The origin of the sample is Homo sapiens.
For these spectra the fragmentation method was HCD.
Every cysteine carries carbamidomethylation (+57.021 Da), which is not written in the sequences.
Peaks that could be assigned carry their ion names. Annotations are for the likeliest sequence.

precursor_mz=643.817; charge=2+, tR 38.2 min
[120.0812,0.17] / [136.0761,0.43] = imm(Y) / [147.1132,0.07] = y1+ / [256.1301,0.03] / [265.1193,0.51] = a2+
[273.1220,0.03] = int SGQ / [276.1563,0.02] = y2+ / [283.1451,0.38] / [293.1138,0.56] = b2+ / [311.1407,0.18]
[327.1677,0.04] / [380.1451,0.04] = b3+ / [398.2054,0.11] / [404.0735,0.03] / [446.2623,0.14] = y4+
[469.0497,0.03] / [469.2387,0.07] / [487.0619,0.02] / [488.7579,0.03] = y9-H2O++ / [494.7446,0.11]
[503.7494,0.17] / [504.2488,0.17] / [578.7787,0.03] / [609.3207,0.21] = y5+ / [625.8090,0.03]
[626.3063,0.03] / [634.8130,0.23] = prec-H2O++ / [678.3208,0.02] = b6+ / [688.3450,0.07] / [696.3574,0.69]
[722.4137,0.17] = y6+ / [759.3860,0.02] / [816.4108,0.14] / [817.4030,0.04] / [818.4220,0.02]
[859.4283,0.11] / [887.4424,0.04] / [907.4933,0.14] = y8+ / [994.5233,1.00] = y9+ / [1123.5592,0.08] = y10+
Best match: YESGQLYGLEK 0.99
Modified residues: none
Matched intensity: 57%
Protein: La-related protein 1B (LARP1B, Q659C4)
Protein positions: 804-814
Taxon: Homo sapiens
Precursor neutral mass: 1285.619 Da